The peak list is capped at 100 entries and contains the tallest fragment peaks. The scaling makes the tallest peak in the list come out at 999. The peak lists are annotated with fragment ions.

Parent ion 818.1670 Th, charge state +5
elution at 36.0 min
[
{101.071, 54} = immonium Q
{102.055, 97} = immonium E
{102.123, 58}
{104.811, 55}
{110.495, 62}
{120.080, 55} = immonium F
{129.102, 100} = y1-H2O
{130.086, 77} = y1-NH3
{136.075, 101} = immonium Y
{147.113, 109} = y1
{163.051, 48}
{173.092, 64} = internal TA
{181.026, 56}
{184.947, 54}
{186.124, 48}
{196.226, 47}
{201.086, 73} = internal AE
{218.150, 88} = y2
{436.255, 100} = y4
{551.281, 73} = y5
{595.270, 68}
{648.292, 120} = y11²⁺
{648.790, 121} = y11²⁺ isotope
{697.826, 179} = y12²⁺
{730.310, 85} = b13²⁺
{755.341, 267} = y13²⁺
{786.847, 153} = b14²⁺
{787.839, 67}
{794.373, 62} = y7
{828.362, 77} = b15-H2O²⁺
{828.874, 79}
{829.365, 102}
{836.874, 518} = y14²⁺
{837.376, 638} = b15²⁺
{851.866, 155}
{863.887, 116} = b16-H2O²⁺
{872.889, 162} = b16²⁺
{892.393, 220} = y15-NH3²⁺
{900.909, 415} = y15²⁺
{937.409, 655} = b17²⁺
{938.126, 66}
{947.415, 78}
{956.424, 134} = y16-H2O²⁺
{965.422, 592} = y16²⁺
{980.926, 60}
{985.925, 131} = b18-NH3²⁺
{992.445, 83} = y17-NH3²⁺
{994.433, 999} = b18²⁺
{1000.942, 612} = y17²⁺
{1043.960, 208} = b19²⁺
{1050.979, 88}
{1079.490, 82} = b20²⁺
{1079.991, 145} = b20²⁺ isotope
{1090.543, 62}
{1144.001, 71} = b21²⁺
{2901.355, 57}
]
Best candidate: DGLTDAFNHYHMGITAENVAEQYDVTREDQDDFAAK
Reliability: 99%
Alternatives: none
Mass error: +0.3 ppm
Bond coverage: 18 of 35
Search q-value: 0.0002
From protein: Acetyl-CoA acetyltransferase (CPZ25_015195, A0A4V1GMA6)
Position in protein: 147-182
Species: Eubacterium maltosivorans
Observed mass: 4085.799 Da

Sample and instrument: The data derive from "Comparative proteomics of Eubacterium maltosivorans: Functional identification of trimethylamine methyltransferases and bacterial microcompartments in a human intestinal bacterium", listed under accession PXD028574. The sample originates from Eubacterium maltosivorans. Eubacterium maltosivorans, a human gut bacterium, was grown on different quaternary amines (carnitine, choline, betaine) and a further condition to identify proteins such as trimethylamine methyltransferases and bacterial microcompartment proteins involved in their degradation. Each condition was done in two biological replicates and analysed by shotgun proteomics. Experimental condition: material: cells; medium: basal medium with 2.5 g/L peptone and 2.5 g/L yeast extract; time: late exponential phase. The peptides result from digestion with trypsin. Instrument: Orbitrap Exploris 480 (fragmentation by HCD).